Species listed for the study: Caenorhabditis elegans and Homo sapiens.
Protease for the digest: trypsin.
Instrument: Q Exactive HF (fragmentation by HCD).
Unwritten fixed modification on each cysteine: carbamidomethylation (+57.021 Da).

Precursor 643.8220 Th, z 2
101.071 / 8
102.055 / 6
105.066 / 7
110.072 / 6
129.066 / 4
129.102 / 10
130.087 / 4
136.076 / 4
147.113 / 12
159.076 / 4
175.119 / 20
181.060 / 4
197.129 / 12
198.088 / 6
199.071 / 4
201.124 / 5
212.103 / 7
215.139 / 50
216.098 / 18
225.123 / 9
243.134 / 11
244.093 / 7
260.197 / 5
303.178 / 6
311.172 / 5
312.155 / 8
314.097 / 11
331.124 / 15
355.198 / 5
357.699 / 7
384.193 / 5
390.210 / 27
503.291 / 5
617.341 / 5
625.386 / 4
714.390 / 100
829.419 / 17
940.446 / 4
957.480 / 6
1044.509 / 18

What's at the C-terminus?
Arginine (R)

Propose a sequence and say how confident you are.
* ELSQDPNISQR: 99%

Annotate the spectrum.
101.071: Q immonium; 102.055: a1; 175.119: y1; 198.088: SQ-H2O internal; 201.124: LS internal; 212.103: PN internal; 215.139: a2; 216.098: SQ internal; 225.123: b2-H2O; 243.134: b2; 244.093: QD internal; 303.178: y2; 312.155: b3-H2O; 331.124: SQD internal; 357.699: y6++; 390.210: y3; 503.291: y4; 617.341: y5; 714.390: y6; 829.419: y7; 940.446: y8-NH3; 957.480: y8; 1044.509: y9

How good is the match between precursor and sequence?
That is an error of +2.5 ppm, since the calculated m/z is 643.8204.

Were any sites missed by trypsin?
Missed sites: 0.